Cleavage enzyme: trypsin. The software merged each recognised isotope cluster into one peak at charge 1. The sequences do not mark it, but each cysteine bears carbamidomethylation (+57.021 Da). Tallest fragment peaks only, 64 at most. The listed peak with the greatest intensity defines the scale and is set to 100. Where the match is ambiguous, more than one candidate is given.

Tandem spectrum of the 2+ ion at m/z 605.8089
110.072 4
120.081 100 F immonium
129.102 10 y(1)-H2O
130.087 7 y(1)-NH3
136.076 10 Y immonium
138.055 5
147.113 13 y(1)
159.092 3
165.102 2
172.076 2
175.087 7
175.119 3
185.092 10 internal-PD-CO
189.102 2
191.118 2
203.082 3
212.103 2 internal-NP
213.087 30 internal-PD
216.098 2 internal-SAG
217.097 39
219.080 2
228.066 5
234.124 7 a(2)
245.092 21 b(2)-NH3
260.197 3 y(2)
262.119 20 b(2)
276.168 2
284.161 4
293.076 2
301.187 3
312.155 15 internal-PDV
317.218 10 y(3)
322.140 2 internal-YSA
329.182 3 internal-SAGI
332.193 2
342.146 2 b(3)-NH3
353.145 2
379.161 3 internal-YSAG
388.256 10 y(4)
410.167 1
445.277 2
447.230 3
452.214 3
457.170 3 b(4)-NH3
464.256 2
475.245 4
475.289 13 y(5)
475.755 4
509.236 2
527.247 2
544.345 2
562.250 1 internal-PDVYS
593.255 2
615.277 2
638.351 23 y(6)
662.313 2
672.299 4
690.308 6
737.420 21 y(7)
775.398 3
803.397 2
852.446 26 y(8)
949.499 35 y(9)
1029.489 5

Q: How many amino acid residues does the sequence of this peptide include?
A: Length: 11 residues.

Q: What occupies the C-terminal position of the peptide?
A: K = lysine.

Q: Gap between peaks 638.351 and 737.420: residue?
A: Taking the difference yields 99.069, in agreement with valine (V), residue mass 99.068.

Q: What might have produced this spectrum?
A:
#1 FNPDVYSAGIK (99%)

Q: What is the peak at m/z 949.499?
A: m/z 949.499 represents y(9), namely the last 9 residues (PDVYSAGIK), charge 1+.